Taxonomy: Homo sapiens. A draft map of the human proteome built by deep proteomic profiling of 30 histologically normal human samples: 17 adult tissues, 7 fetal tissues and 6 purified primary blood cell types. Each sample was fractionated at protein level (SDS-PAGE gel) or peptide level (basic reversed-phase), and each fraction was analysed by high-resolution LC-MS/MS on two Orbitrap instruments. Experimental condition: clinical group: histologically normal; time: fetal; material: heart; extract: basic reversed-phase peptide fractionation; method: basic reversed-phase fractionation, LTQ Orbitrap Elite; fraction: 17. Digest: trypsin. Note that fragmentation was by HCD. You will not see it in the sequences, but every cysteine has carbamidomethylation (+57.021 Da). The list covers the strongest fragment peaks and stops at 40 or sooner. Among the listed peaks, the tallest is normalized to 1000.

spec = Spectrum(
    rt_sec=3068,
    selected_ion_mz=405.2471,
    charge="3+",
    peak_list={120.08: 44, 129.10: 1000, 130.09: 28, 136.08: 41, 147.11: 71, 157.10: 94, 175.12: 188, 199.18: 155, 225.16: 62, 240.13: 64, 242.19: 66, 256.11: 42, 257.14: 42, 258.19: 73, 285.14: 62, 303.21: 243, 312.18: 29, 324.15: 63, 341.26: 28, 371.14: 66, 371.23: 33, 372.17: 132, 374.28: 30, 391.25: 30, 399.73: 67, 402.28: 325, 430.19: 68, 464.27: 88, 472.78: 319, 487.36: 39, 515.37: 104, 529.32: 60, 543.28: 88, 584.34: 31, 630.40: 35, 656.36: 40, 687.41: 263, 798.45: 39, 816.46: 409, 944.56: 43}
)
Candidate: [+43.0058]-LIKEGDIVKR (confidence 99%)
Error: +0.4 ppm | Organism: Homo sapiens | Observed mass: 1212.719 Da
Fragment matches:
mz,ion
129.10,a1
157.10,b1
175.12,y1
242.19,a2
258.19,y4^2
303.21,y2
341.26,internal IVK
371.23,internal IKE
399.73,y7-H2O^2
402.28,y3
430.19,internal KEGD
464.27,y8-NH3^2
472.78,y8^2
515.37,y4
529.32,y9^2
584.34,b5
630.40,y5
687.41,y6
798.45,y7-H2O
816.46,y7
944.56,y8